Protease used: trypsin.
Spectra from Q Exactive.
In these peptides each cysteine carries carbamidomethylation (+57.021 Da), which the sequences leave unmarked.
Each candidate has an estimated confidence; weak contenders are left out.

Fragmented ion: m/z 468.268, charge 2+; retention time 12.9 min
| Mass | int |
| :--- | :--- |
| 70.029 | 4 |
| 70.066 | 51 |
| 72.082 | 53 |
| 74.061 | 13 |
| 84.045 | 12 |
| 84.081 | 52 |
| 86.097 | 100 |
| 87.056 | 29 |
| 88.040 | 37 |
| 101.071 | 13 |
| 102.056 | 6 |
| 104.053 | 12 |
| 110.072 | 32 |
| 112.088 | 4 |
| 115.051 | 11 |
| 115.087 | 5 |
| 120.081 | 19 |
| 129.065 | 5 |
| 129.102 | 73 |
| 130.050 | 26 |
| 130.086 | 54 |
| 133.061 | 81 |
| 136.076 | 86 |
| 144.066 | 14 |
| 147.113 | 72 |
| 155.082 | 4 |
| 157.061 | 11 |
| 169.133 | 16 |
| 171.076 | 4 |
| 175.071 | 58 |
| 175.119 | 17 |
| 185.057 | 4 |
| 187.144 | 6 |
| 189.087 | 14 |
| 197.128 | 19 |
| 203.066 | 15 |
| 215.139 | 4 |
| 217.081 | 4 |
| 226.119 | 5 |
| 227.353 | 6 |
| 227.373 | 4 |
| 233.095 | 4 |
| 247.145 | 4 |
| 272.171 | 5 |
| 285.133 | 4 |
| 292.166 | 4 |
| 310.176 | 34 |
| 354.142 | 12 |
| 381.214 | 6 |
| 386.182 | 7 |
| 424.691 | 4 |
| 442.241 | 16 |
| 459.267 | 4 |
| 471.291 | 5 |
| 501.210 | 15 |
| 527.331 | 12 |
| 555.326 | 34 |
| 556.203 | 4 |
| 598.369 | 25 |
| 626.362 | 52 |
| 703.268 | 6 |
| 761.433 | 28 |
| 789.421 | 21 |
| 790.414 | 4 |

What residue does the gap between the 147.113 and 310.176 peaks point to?
The distance between the peaks is 163.063, which fits the residue mass of tyrosine (Y), 163.063.

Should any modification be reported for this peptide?
The answer is no.

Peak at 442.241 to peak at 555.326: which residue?
The match is leucine or isoleucine (L/I): gap 113.085, residue mass 113.084.

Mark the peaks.
86.097 = imm. L/I | 136.076 = imm. Y | 129.102 = y(1)-H2O | 147.113 = y(1) | 130.086 = y(1)-NH3 | 72.082 = imm. V | 626.362 = b(6) | 84.081 = imm. K-NH3 | 88.040 = imm. D | 310.176 = y(2) | 555.326 = b(5) | 761.433 = a(7) | 598.369 = a(6) | 789.421 = b(7) | 442.241 = b(4) | 527.331 = a(5) | 381.214 = y(3) | 292.166 = y(2)-H2O | 459.267 = p-H2O++ | 112.088 = imm. R-NH3

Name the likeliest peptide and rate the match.
RDAVLAYK (0.98)

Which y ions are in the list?
y1, y2 and y3.

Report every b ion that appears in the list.
b4, b5, b6 and b7.

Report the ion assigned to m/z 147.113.
m/z 147.113 represents y(1), namely the last residue (K), charge 1+.